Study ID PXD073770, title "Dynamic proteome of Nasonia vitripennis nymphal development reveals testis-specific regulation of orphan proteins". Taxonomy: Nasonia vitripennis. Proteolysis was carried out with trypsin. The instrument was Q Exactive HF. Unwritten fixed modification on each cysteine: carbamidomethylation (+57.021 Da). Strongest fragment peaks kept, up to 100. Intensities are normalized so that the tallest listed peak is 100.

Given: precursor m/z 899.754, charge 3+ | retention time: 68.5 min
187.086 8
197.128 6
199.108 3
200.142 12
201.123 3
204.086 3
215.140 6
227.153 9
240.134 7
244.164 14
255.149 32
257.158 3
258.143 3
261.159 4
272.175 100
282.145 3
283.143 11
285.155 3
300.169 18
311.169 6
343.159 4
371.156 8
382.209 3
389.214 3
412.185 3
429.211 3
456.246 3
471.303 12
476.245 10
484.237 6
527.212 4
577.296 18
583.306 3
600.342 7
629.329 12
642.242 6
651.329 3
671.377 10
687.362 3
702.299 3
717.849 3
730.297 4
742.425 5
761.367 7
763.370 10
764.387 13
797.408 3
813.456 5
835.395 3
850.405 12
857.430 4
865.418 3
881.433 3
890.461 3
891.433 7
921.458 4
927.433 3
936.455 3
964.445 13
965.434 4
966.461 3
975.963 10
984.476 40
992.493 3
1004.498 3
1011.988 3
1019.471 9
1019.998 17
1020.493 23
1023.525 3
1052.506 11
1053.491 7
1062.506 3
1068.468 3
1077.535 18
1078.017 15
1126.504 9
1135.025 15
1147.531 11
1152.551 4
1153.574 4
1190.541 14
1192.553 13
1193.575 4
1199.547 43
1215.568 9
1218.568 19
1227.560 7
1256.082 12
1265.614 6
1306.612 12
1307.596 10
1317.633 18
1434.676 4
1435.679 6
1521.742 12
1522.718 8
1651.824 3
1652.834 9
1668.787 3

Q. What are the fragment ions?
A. 389.214 is y3, 476.245 is y4, 577.296 is y5, 763.370 is y6, 850.405 is y7, 964.445 is y8, 1077.535 is y9, 1192.553 is y10, 1306.612 is y11, 1434.676 is y12, 717.849 is y12^2, 1521.742 is y13, 761.367 is y13^2, 1668.787 is y14, 984.476 is y17^2, 1019.998 is y18^2, 1135.025 is y20^2, 1199.547 is y21^2, 1256.082 is y22^2, 300.169 is b2, 429.211 is b3, 730.297 is b6, 257.158 is y2-H2O, 258.143 is y2-NH3, 927.433 is y16-NH3^2, 975.963 is y17-NH3^2, 1126.504 is y20-NH3^2, 1190.541 is y21-H2O^2, 272.175 is a2, 199.108 is PT internal, 343.159 is NDL internal, 1020.493 is y18^2+i

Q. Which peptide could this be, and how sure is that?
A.
1. WIEDDAPTTFSKNDLNSWTSNQK - secure

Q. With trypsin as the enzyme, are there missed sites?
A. Uncut after K12; total 1.

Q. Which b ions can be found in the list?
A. b2, b3 and b6.